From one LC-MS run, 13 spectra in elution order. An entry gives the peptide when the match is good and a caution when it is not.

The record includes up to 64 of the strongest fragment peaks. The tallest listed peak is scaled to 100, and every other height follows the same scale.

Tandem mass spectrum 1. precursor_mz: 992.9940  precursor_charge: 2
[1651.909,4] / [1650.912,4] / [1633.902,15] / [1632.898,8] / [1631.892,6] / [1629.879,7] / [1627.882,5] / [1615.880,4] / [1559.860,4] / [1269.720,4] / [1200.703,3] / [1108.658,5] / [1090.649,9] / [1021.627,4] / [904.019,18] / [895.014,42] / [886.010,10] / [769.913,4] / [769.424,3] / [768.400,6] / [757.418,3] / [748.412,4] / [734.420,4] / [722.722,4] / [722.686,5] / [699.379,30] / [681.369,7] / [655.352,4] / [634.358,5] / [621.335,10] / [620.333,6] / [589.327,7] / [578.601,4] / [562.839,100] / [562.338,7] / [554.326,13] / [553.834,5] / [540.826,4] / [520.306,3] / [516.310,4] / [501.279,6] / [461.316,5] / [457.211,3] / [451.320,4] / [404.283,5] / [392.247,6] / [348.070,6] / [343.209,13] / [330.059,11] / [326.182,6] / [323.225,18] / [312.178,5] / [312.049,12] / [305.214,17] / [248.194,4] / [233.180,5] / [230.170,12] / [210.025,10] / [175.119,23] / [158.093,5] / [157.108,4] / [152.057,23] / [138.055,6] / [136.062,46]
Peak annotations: 175.119 y1 +R; 343.209 y3 +PA; 501.279 y5 +GT; 699.379 y7 +PT; 392.247 b1 +[TMTpro]-S; 520.306 b2 +Q; 157.108 y1-H2O; 158.093 y1-NH3; 326.182 y3-NH3; 681.369 y7-H2O; 768.400 y8-H3PO4; 1200.703 y9-H3PO4; 589.327 b3-H3PO4; 1021.627 b4-H3PO4; 305.214 cleaved tag
Assignment: [TMTpro]-SQS[Phospho]K[TMTpro]S[Phospho]PTGTPAR, probability 0.80 or [TMTpro]-SQS[Phospho]K[TMTpro]SPT[Phospho]GTPAR, probability 0.10
Positional isomers that this scan does not fully resolve.
Protein: Transformer-2 protein homolog alpha (Tra2a, Q6PFR5)
Precursor neutral mass: 1983.973 Da

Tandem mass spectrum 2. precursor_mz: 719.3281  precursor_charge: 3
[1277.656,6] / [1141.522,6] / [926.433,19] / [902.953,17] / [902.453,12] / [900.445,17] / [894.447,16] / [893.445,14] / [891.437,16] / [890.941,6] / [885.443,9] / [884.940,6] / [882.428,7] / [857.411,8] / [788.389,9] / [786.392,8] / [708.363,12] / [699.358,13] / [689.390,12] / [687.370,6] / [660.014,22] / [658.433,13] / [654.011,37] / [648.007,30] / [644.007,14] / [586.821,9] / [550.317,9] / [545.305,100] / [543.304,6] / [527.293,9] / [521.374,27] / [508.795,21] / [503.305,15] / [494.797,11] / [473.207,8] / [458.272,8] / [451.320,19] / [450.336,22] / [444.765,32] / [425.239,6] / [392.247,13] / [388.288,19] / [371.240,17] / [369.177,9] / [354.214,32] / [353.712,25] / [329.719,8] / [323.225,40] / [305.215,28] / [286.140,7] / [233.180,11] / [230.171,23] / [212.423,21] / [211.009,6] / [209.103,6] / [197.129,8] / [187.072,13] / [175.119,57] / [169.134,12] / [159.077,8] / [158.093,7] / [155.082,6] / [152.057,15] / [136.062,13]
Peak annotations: 175.119 y1 +R; 371.240 y3 +PV; 458.272 y4 +S; 545.305 y5 +S; 788.389 y7 +QD; 392.247 b1 +[TMTpro]-S; 550.317 b3 +SA; 353.712 b4++ +R; 158.093 y1-NH3; 354.214 y3-NH3; 527.293 y5-H2O; 857.411 y8-H3PO4; 689.390 b4-NH3; 444.765 b6-H3PO4++; 508.795 b7-H3PO4++; 305.215 cleaved tag
Assignment: [TMTpro]-SSARLS[Phospho]QSS[Phospho]QDSSPVR, probability 0.85 or [TMTpro]-SSARLS[Phospho]QS[Phospho]SQDSSPVR, probability 0.10
Positional isomers that this scan does not fully resolve.
Protein: Histone acetyltransferase KAT7 (Kat7, Q5SVQ0)
Precursor neutral mass: 2154.962 Da

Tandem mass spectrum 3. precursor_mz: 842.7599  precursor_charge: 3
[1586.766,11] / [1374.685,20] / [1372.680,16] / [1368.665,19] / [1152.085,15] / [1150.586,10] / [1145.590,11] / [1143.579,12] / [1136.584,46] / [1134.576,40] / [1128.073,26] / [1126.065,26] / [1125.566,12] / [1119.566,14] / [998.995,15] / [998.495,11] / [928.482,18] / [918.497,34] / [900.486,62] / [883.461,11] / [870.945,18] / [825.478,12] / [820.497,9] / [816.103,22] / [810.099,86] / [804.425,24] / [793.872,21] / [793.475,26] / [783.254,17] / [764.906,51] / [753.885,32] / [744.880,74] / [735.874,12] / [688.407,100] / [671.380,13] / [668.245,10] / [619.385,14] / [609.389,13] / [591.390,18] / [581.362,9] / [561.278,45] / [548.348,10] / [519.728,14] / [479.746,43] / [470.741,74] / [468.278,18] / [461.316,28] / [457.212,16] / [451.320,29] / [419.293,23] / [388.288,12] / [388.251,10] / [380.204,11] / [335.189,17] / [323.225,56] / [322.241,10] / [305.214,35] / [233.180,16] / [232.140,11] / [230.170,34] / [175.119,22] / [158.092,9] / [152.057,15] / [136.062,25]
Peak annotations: 451.320 y1 +K[TMTpro]; 609.389 y3 +SA; 793.475 y5 +PS; 764.906 y11++; 870.945 y13++ +PD; 461.316 b1 +[TMTpro]-R; 548.348 b2 +S; 619.385 b3 +A; 688.407 b4-H3PO4; 900.486 b6-H3PO4; 591.390 a3; 810.099 precursor-H3PO4+++; 305.214 cleaved tag
Assignment: [TMTpro]-RSAS[Phospho]PDYNRTNSPSSAK[TMTpro], probability 0.98
Protein: E3 ubiquitin-protein ligase TRIP12 (Trip12, G5E870)
Precursor neutral mass: 2525.258 Da

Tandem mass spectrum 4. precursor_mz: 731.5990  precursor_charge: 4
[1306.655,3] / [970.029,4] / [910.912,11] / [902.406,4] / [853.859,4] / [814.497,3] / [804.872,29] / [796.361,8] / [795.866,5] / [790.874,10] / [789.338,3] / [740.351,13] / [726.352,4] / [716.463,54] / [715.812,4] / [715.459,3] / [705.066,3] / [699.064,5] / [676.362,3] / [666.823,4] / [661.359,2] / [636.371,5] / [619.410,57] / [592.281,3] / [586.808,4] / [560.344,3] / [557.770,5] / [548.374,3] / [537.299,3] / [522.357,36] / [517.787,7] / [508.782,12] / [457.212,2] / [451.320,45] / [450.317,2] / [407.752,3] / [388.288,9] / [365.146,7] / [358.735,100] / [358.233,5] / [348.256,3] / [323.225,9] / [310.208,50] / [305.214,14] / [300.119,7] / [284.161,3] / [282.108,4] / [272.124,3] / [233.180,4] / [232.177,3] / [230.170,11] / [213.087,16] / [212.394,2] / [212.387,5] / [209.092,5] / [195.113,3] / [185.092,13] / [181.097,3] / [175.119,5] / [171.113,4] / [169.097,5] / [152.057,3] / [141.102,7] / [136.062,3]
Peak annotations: 451.320 y1 +K[TMTpro]; 522.357 y2 +A; 619.410 y3 +P; 310.208 y3++; 716.463 y4 +P; 358.735 y4++; 557.770 b6++; 789.338 b10++; 853.859 b11++ +E; 814.497 b4-H3PO4; 407.752 b4-H3PO4++; 508.782 b6-H3PO4++; 592.281 b7-H2O++; 715.812 b9-H2O++; 740.351 b10-H3PO4++; 804.872 b11-H3PO4++; 910.912 b13-H3PO4++; 141.102 PA-CO internal; 169.097 PA internal; 185.092 PD-CO internal; 195.113 PP internal; 213.087 PD internal; 282.108 PDS-H2O internal; 300.119 PDS internal; 305.214 cleaved tag
Assignment: [TMTpro]-RRQS[Phospho]SDSC[Carbamidomethyl]SEEPDSTTPPAK[TMTpro], probability 0.80 or [TMTpro]-RRQSS[Phospho]DSC[Carbamidomethyl]SEEPDSTTPPAK[TMTpro], probability 0.10
Positional isomers that this scan does not fully resolve.
Protein: Zinc finger protein 687 (Znf687, Q9D2D7)
Precursor neutral mass: 2922.367 Da

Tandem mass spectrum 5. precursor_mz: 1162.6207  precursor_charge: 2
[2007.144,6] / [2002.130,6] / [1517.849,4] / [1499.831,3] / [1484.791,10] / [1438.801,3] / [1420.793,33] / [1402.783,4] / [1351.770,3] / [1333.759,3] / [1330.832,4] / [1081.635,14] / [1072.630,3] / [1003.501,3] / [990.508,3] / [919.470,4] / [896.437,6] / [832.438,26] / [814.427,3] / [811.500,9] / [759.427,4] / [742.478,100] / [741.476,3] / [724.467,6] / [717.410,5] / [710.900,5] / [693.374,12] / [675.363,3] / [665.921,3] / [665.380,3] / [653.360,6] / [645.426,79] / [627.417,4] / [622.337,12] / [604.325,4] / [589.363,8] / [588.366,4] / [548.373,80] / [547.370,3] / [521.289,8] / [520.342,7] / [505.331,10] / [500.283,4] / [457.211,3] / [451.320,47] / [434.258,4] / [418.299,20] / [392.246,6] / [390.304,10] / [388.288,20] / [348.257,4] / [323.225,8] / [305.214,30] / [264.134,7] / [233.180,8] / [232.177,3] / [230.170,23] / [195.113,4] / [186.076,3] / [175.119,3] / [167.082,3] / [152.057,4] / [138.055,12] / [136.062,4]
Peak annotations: 451.320 y1 +K[TMTpro]; 548.373 y2 +P; 645.426 y3 +P; 742.478 y4 +P; 418.299 b1 +[TMTpro]-L; 505.331 b2 +S; 896.437 b5 +M[Oxidation]ED; 627.417 y3-H2O; 724.467 y4-H2O; 811.500 y5-H3PO4; 1330.832 y7-H3PO4; 665.921 y7-H3PO4++; 588.366 b3-CH4SO; 717.410 b4-CH4SO; 832.438 b5-CH4SO; 919.470 b6-CH4SO; 1351.770 b7-CH4SO; 1484.791 b8-H3PO4; 390.304 a1; 195.113 PP internal; 520.342 SK[TMTpro] internal; 305.214 cleaved tag
Assignment: [TMTpro]-LSM[Oxidation]EDSK[TMTpro]S[Phospho]PPPK[TMTpro], probability 0.95
Protein: Regulation of nuclear pre-mRNA domain-containing protein 1B (Rprd1b, Q9CSU0)
Precursor neutral mass: 2323.227 Da

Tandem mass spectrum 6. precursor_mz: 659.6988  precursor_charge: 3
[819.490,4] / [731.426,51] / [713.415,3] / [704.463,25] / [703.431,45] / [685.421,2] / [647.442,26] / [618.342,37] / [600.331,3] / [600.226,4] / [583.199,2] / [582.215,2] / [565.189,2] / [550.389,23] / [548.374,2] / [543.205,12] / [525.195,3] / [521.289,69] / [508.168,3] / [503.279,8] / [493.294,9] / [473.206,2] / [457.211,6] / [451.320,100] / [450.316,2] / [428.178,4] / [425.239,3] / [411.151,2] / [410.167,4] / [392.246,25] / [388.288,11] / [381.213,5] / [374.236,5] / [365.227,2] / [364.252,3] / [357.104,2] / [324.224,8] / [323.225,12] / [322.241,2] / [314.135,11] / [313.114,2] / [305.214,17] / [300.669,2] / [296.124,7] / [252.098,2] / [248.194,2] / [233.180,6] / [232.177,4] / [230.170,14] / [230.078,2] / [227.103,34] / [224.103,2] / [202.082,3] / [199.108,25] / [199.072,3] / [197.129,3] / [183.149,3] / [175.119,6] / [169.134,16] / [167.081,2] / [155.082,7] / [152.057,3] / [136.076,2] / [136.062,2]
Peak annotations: none made
Assignment: not identified
Precursor neutral mass: 1976.075 Da

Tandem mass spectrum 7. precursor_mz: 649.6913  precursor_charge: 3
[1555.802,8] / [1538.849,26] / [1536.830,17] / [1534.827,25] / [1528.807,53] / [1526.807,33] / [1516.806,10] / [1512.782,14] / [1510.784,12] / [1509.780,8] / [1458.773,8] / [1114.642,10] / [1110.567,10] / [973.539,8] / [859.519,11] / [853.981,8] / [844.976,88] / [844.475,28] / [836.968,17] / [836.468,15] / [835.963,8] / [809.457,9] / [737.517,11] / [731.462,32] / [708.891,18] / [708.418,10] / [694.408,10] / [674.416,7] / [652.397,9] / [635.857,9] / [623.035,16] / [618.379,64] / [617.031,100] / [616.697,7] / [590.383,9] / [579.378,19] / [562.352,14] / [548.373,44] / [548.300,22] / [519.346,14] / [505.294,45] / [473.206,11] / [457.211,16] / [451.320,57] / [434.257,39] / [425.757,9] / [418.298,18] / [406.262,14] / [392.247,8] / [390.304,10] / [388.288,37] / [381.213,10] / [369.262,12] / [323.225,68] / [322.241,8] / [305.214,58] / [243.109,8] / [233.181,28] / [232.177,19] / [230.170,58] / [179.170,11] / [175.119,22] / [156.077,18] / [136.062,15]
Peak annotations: 451.320 y1 +K[TMTpro]; 579.378 y2 +Q; 694.408 y3 +D; 425.757 y4++ +R; 434.257 b1 +[TMTpro]-E; 505.294 b2 +A; 618.379 b3 +L; 731.462 b4 +L; 859.519 b5 +Q; 562.352 y2-NH3; 708.418 y10-H3PO4++; 635.857 b9-H3PO4++; 406.262 a1; 590.383 a3; 617.031 precursor-H3PO4+++; 305.214 cleaved tag
Assignment: [TMTpro]-EALLQAS[Phospho]RDQK[TMTpro], probability 0.99
Protein: Moesin (Msn, P26041)
Precursor neutral mass: 1946.052 Da

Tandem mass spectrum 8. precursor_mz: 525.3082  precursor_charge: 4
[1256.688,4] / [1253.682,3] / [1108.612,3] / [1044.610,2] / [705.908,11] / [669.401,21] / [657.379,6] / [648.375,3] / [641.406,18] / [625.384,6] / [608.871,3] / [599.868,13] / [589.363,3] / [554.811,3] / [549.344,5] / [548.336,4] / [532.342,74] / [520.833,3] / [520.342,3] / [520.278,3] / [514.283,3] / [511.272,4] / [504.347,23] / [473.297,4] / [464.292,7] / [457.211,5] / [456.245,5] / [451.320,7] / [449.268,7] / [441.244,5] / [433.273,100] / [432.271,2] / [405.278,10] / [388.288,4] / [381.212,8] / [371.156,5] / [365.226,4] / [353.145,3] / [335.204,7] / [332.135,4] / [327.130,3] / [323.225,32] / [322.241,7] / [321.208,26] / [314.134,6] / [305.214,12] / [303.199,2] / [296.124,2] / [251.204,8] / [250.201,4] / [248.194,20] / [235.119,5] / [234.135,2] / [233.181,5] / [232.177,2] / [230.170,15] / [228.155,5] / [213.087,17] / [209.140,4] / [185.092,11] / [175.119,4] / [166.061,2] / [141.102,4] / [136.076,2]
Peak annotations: none made
Assignment: no confident match
Precursor neutral mass: 2097.204 Da

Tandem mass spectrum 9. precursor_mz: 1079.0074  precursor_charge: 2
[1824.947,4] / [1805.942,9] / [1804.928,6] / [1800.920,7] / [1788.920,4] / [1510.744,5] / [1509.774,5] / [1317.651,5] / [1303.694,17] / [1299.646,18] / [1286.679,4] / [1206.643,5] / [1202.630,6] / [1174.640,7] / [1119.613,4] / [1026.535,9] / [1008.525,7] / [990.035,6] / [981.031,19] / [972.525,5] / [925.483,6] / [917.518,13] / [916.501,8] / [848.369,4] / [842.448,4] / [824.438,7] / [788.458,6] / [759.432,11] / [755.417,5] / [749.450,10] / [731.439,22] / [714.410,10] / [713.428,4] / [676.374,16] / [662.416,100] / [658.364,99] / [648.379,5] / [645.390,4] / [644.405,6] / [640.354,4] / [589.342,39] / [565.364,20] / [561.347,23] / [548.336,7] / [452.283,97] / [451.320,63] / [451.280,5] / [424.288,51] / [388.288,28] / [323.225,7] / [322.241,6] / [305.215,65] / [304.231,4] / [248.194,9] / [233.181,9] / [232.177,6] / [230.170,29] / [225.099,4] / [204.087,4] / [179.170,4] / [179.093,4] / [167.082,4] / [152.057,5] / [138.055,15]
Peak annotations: 451.320 y1 +K[TMTpro]; 565.364 y2 +N; 662.416 y3 +P; 452.283 b1 +[TMTpro]-F; 589.342 b2 +H; 548.336 y2-NH3; 644.405 y3-H2O; 645.390 y3-NH3; 731.439 y4-H3PO4; 917.518 y5-H3PO4; 1119.613 y7-H3PO4; 1206.643 y8-H3PO4; 1303.694 y9-H3PO4; 658.364 b3-H3PO4; 755.417 b4-H3PO4; 842.448 b5-H3PO4; 424.288 a1; 561.347 a2; 305.215 cleaved tag
Assignment: [TMTpro]-FHS[Phospho]PSTTWS[Phospho]PNK[TMTpro], probability 0.90
Protein: MKIAA3013 protein (Scaf11, Q6ZPE9)
Precursor neutral mass: 2156.000 Da

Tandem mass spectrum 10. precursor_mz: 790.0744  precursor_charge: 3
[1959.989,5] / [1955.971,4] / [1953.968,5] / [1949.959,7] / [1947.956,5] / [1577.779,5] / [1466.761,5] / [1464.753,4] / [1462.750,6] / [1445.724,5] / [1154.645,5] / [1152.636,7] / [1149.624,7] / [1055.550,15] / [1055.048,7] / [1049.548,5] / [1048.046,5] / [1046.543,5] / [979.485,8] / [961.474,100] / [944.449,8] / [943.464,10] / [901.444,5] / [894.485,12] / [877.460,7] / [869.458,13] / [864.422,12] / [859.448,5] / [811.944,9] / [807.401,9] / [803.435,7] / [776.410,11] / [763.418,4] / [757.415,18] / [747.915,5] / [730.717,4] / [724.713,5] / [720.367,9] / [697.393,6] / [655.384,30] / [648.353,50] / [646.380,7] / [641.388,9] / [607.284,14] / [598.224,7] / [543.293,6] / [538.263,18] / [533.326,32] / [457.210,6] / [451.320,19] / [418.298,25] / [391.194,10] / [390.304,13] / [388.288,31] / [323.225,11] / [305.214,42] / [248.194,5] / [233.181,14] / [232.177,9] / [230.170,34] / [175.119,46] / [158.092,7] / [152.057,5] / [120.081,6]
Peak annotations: 175.119 y1 +R; 391.194 y3 +SE; 538.263 y4 +F; 418.298 b1 +[TMTpro]-L; 533.326 b2 +D; 648.353 b3 +D; 776.410 b4 +Q; 877.460 b5 +T; 655.384 b6++ +K[TMTpro]; 158.092 y1-NH3; 607.284 y5-H3PO4; 720.367 y6-H3PO4; 807.401 y7-H3PO4; 864.422 y8-H3PO4; 961.474 y9-H3PO4; 697.393 y10-H3PO4++; 747.915 y11-H3PO4++; 811.944 y12-H3PO4++; 869.458 y13-H3PO4++; 859.448 b5-H2O; 646.380 b6-H2O++; 390.304 a1; 757.415 precursor-H3PO4+++; 120.081 imm F; 305.214 cleaved tag
Assignment: [TMTpro]-LDDQTK[TMTpro]PGSLS[Phospho]FSER, probability 0.98
Protein: Runt-related transcription factor 1 (Runx1, Q03347)
Precursor neutral mass: 2367.201 Da

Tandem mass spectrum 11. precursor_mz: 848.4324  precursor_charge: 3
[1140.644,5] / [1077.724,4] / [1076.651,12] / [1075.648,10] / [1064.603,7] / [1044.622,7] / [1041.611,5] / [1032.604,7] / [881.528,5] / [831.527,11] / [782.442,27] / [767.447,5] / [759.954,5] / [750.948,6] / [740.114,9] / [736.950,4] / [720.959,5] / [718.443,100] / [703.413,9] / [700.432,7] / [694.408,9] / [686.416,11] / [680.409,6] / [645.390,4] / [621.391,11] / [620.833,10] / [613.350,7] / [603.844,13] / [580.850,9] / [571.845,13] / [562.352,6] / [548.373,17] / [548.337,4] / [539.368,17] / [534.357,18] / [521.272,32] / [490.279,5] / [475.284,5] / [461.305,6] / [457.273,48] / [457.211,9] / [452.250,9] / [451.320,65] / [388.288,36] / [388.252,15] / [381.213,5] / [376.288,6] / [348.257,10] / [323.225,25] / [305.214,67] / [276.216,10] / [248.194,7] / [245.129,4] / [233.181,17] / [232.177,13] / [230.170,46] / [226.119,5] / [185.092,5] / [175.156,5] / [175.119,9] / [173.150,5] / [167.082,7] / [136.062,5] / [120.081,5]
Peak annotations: none made
Assignment: no confident match
Precursor neutral mass: 2542.275 Da

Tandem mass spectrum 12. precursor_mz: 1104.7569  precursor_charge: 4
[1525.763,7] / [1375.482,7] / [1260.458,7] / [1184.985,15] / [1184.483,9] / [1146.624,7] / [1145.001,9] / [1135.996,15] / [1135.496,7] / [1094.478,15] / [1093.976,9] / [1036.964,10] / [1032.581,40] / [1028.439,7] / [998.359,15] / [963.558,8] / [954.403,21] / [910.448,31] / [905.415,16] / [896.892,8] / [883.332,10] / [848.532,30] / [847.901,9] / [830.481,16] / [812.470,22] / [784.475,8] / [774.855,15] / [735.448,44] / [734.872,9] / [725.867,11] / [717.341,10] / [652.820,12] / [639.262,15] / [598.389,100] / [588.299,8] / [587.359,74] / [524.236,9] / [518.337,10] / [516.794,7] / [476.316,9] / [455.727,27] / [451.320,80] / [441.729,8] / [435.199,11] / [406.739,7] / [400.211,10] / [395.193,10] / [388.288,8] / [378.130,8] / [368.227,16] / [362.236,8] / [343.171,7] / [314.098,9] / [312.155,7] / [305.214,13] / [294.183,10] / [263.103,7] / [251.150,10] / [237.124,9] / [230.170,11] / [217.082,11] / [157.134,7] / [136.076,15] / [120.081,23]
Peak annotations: none made
Assignment: unidentified
Precursor neutral mass: 4414.998 Da

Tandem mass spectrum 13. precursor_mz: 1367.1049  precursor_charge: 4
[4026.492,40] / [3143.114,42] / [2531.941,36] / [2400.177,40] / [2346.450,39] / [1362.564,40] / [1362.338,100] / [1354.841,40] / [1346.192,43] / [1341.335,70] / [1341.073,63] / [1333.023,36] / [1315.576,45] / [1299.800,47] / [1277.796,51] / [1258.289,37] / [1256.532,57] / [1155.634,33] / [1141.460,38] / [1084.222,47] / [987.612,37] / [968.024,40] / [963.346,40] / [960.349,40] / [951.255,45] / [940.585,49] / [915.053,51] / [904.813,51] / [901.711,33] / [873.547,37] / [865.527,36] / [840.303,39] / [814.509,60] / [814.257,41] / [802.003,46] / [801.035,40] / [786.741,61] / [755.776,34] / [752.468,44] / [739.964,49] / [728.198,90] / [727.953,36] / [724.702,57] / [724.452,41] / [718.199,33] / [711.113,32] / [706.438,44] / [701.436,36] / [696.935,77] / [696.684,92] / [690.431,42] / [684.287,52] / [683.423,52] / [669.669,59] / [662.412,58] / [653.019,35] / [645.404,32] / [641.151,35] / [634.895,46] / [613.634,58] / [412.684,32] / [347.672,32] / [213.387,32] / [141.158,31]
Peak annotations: none made
Assignment: unknown
Precursor neutral mass: 5464.390 Da

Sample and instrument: Sample source (organism): Mus musculus. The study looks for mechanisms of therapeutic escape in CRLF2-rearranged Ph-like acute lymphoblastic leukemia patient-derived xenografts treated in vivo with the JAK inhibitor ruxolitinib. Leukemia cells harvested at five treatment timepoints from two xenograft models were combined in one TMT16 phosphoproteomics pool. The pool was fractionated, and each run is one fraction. Cells were lysed, digested, desalted and labelled with TMT16, then pooled. The pool was separated by high-pH HPLC into 40 fractions concatenated to 20. Phosphopeptides were enriched with TiO2 and analysed on a Q Exactive HF. Recorded for this sample: run type: fraction series; material: leukemia cells from xenograft; health: CRLF2-rearranged Ph-like B-cell acute lymphoblastic leukemia; treatment: ruxolitinib in vivo; extract: TiO2 phosphopeptide enrichment; mixed channels: ruxolitinib 0, 3, 7, 28, 56 days in two xenograft models; fraction: 19. Proteolytic enzyme: trypsin. The instrument was Q Exactive HF, and the fragmentation method was HCD.